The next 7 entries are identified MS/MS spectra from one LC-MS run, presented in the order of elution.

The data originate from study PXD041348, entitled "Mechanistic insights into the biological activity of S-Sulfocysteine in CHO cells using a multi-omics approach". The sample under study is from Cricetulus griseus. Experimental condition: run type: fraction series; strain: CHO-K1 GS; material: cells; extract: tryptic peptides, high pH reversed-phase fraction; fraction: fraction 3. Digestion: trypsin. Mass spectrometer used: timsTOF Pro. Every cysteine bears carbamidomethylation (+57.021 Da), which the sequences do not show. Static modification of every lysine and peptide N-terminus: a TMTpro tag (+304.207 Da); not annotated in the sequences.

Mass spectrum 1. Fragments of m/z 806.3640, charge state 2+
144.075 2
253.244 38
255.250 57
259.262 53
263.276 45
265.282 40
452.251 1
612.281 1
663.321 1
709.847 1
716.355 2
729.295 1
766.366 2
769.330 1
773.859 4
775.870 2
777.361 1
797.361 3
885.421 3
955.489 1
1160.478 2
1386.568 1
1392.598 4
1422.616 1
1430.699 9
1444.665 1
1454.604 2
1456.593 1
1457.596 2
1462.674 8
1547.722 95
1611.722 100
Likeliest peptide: M[Oxidation]CDNCCK
Probability: 0.90
Other candidates: -
Modifications: oxidation on M1; Bonds covered: 3 of 6; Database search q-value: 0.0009; Species: Cricetulus griseus; Stretches of unproven order: N4-K7
Identified fragments:
144.075 2 ?
253.244 38 ?
255.250 57 ?
259.262 53 ?
263.276 45 ?
265.282 40 ?
452.251 1 b1
612.281 1 b2
663.321 1 ?
709.847 1 ?
716.355 2 ?
729.295 1 ?
766.366 2 ?
769.330 1 ?
773.859 4 ?
775.870 2 ?
777.361 1 ?
797.361 3 parent-H2O²⁺
885.421 3 y4
955.489 1 ?
1160.478 2 y6
1386.568 1 ?
1392.598 4 ?
1422.616 1 ?
1430.699 9 ?
1444.665 1 ?
1454.604 2 ?
1456.593 1 ?
1457.596 2 ?
1462.674 8 ?
1547.722 95 ?
1611.722 100 parent

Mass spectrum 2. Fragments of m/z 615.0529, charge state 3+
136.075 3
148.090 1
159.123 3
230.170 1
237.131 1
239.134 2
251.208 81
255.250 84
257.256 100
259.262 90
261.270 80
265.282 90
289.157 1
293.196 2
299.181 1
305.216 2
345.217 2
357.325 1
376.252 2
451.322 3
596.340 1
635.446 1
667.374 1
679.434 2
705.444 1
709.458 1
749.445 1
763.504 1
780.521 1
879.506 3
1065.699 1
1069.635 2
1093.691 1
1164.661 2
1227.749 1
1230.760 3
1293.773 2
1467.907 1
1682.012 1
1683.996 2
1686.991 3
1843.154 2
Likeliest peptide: AGKVEAEVK
Probability: 0.90
Other candidates: -
Modifications: only the fixed ones; Bonds covered: 5 of 8; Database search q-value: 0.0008; Stretches of unproven order: G2-E5
Identified fragments:
136.075 3 ?
148.090 1 ?
159.123 3 ?
230.170 1 ?
237.131 1 ?
239.134 2 ?
251.208 81 ?
255.250 84 ?
257.256 100 ?
259.262 90 ?
261.270 80 ?
265.282 90 ?
289.157 1 ?
293.196 2 ?
299.181 1 ?
305.216 2 intact tag
345.217 2 ?
357.325 1 ?
376.252 2 b1
451.322 3 y1
596.340 1 ?
635.446 1 ?
667.374 1 ?
679.434 2 y3
705.444 1 ?
709.458 1 ?
749.445 1 ?
763.504 1 ?
780.521 1 ?
879.506 3 ?
1065.699 1 a5
1069.635 2 ?
1093.691 1 b5
1164.661 2 ?
1227.749 1 ?
1230.760 3 ?
1293.773 2 b7
1467.907 1 y8
1682.012 1 ?
1683.996 2 ?
1686.991 3 ?
1843.154 2 parent

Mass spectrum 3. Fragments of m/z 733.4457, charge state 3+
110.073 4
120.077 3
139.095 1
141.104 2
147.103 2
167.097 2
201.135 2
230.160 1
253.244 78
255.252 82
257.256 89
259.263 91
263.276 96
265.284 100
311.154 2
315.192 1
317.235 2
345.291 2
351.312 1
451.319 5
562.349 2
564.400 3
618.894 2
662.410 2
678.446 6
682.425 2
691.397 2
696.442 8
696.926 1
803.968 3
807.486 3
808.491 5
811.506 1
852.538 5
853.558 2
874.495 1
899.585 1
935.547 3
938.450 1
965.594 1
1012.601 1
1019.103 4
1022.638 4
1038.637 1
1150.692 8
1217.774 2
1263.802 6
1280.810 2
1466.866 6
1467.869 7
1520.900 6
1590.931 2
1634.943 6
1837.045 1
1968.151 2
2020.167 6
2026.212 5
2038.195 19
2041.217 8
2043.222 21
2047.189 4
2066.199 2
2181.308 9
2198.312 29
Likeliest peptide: KDLGQLQENLK
Probability: 0.90
Other candidates: -
Modifications: only the fixed ones; Bonds covered: 8 of 10; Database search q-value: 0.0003; Stretches of unproven order: K1-D2, L3-G4
Identified fragments:
110.073 4 ?
120.077 3 ?
139.095 1 ?
141.104 2 ?
147.103 2 ?
167.097 2 ?
201.135 2 ?
230.160 1 ?
253.244 78 ?
255.252 82 ?
257.256 89 ?
259.263 91 ?
263.276 96 ?
265.284 100 ?
311.154 2 ?
315.192 1 ?
317.235 2 ?
345.291 2 ?
351.312 1 ?
451.319 5 y1
562.349 2 ?
564.400 3 y2
618.894 2 ?
662.410 2 ?
678.446 6 y3
682.425 2 ?
691.397 2 ?
696.442 8 b7²⁺
696.926 1 ?
803.968 3 ?
807.486 3 y4
808.491 5 ?
811.506 1 ?
852.538 5 b2
853.558 2 ?
874.495 1 ?
899.585 1 ?
935.547 3 y5
938.450 1 ?
965.594 1 ?
1012.601 1 ?
1019.103 4 ?
1022.638 4 b4
1038.637 1 ?
1150.692 8 b5
1217.774 2 ?
1263.802 6 b6
1280.810 2 ?
1466.866 6 ?
1467.869 7 ?
1520.900 6 b8
1590.931 2 ?
1634.943 6 b9
1837.045 1 ?
1968.151 2 ?
2020.167 6 ?
2026.212 5 ?
2038.195 19 ?
2041.217 8 ?
2043.222 21 ?
2047.189 4 ?
2066.199 2 ?
2181.308 9 ?
2198.312 29 ?

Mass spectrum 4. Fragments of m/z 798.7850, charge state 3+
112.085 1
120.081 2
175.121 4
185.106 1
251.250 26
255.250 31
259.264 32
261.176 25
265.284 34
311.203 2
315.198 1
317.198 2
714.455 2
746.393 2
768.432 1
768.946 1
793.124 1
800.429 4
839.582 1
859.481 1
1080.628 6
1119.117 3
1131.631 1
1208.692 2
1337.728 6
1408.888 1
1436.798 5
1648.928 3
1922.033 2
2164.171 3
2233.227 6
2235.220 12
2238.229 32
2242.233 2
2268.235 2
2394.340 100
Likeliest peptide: KMPDQEVVINCAIIR
Probability: 0.90
Other candidates: -
Modifications: only the fixed ones; Bonds covered: 7 of 14; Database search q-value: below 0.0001; Stretches of unproven order: K1-D4, N10-I14
Identified fragments:
112.085 1 immonium R-NH3
120.081 2 ?
175.121 4 y1
185.106 1 ?
251.250 26 ?
255.250 31 ?
259.264 32 ?
261.176 25 ?
265.284 34 ?
311.203 2 ?
315.198 1 ?
317.198 2 ?
714.455 2 ?
746.393 2 y6
768.432 1 b8²⁺
768.946 1 ?
793.124 1 parent-NH3³⁺
800.429 4 ?
839.582 1 ?
859.481 1 y7
1080.628 6 b4
1119.117 3 ?
1131.631 1 ?
1208.692 2 b5
1337.728 6 b6
1408.888 1 ?
1436.798 5 b7
1648.928 3 b9
1922.033 2 ?
2164.171 3 ?
2233.227 6 ?
2235.220 12 ?
2238.229 32 ?
2242.233 2 ?
2268.235 2 ?
2394.340 100 parent

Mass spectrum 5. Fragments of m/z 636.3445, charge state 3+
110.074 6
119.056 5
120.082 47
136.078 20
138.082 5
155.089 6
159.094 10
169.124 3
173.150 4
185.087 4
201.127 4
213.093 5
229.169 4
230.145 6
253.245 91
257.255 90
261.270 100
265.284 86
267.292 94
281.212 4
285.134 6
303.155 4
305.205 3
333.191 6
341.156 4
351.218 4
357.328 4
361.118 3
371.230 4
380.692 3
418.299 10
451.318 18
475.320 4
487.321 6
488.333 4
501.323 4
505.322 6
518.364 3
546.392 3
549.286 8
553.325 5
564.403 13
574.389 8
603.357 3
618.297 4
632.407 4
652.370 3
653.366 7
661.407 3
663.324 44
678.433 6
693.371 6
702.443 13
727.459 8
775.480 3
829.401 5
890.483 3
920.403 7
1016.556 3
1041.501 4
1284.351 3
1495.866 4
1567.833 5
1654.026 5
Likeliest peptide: DENPCFLYLK
Probability: 0.99
Other candidates: -
Modifications: only the fixed ones; Bonds covered: 6 of 9; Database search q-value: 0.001; Stretches of unproven order: D1-E2, P4-C5, F6-L7
Identified fragments:
110.074 6 ?
119.056 5 ?
120.082 47 immonium F
136.078 20 immonium Y
138.082 5 ?
155.089 6 ?
159.094 10 ?
169.124 3 ?
173.150 4 ?
185.087 4 ?
201.127 4 ?
213.093 5 ?
229.169 4 ?
230.145 6 ?
253.245 91 ?
257.255 90 ?
261.270 100 ?
265.284 86 ?
267.292 94 ?
281.212 4 ?
285.134 6 ?
303.155 4 ?
305.205 3 ?
333.191 6 ?
341.156 4 ?
351.218 4 ?
357.328 4 ?
361.118 3 ?
371.230 4 ?
380.692 3 ?
418.299 10 ?
451.318 18 y1
475.320 4 ?
487.321 6 ?
488.333 4 ?
501.323 4 ?
505.322 6 ?
518.364 3 ?
546.392 3 y2-H2O
549.286 8 b2
553.325 5 ?
564.403 13 y2
574.389 8 ?
603.357 3 ?
618.297 4 ?
632.407 4 ?
652.370 3 ?
653.366 7 ?
661.407 3 ?
663.324 44 b3
678.433 6 ?
693.371 6 ?
702.443 13 ?
727.459 8 y3
775.480 3 ?
829.401 5 ?
890.483 3 ?
920.403 7 b5
1016.556 3 ?
1041.501 4 ?
1284.351 3 ?
1495.866 4 ?
1567.833 5 ?
1654.026 5 ?

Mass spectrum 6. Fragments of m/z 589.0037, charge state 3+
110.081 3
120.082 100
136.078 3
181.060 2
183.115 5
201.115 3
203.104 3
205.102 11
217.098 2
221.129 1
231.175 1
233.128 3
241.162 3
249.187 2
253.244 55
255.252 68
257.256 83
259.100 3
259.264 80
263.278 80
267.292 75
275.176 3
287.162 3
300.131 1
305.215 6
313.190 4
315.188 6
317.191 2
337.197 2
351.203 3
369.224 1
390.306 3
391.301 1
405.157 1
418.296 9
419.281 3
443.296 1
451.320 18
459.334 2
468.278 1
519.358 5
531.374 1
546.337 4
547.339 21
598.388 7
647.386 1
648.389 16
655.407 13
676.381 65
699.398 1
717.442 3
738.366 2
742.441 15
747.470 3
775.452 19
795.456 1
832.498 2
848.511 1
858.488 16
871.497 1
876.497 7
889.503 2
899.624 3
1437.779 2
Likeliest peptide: LEEVTFSGFK
Probability: 0.99
Other candidates: -
Modifications: only the fixed ones; Bonds covered: 9 of 9; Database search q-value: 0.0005; Stretches of unproven order: none
Identified fragments:
110.081 3 ?
120.082 100 immonium F
136.078 3 ?
181.060 2 ?
183.115 5 ?
201.115 3 ?
203.104 3 ?
205.102 11 ?
217.098 2 ?
221.129 1 ?
231.175 1 ?
233.128 3 ?
241.162 3 ?
249.187 2 ?
253.244 55 ?
255.252 68 ?
257.256 83 ?
259.100 3 ?
259.264 80 ?
263.278 80 ?
267.292 75 ?
275.176 3 ?
287.162 3 ?
300.131 1 ?
305.215 6 intact tag
313.190 4 ?
315.188 6 ?
317.191 2 ?
337.197 2 ?
351.203 3 ?
369.224 1 ?
390.306 3 a1
391.301 1 ?
405.157 1 ?
418.296 9 b1
419.281 3 ?
443.296 1 ?
451.320 18 y1
459.334 2 ?
468.278 1 ?
519.358 5 ?
531.374 1 ?
546.337 4 ?
547.339 21 b2
598.388 7 y2
647.386 1 ?
648.389 16 a3
655.407 13 y3
676.381 65 b3
699.398 1 ?
717.442 3 ?
738.366 2 ?
742.441 15 y4
747.470 3 ?
775.452 19 b4
795.456 1 ?
832.498 2 ?
848.511 1 ?
858.488 16 b5-H2O
871.497 1 y5-H2O
876.497 7 b5
889.503 2 y5
899.624 3 ?
1437.779 2 ?

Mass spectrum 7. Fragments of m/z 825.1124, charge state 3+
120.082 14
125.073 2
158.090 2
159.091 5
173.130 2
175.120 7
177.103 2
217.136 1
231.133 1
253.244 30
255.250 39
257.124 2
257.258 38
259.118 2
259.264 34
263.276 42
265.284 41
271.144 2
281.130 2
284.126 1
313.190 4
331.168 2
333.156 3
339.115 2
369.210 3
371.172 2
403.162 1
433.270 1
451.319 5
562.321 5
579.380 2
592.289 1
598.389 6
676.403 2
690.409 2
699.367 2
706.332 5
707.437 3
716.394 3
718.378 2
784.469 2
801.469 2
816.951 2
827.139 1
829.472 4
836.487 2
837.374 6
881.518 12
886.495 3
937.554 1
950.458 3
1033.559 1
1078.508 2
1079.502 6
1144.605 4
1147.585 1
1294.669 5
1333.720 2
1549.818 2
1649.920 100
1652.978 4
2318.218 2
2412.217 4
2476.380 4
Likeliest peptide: QEPGLGFNFELTEQQK
Probability: 0.90
Other candidates: -
Modifications: only the fixed ones; Bonds covered: 12 of 15; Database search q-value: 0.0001; Species: Cricetulus griseus; Stretches of unproven order: P3-G4, E10-T12
Identified fragments:
120.082 14 immonium F
125.073 2 ?
158.090 2 ?
159.091 5 ?
173.130 2 ?
175.120 7 ?
177.103 2 ?
217.136 1 ?
231.133 1 ?
253.244 30 ?
255.250 39 ?
257.124 2 ?
257.258 38 ?
259.118 2 ?
259.264 34 ?
263.276 42 ?
265.284 41 ?
271.144 2 ?
281.130 2 ?
284.126 1 ?
313.190 4 ?
331.168 2 ?
333.156 3 ?
339.115 2 ?
369.210 3 ?
371.172 2 ?
403.162 1 ?
433.270 1 b1
451.319 5 y1
562.321 5 b2
579.380 2 y2
592.289 1 ?
598.389 6 ?
676.403 2 ?
690.409 2 y3-NH3
699.367 2 b4-NH3
706.332 5 ?
707.437 3 y3
716.394 3 b4
718.378 2 ?
784.469 2 ?
801.469 2 ?
816.951 2 ?
827.139 1 ?
829.472 4 b5
836.487 2 y4
837.374 6 ?
881.518 12 ?
886.495 3 b6
937.554 1 ?
950.458 3 ?
1033.559 1 b7
1078.508 2 ?
1079.502 6 ?
1144.605 4 ?
1147.585 1 b8
1294.669 5 b9
1333.720 2 ?
1549.818 2 ?
1649.920 100 ?
1652.978 4 ?
2318.218 2 ?
2412.217 4 ?
2476.380 4 ?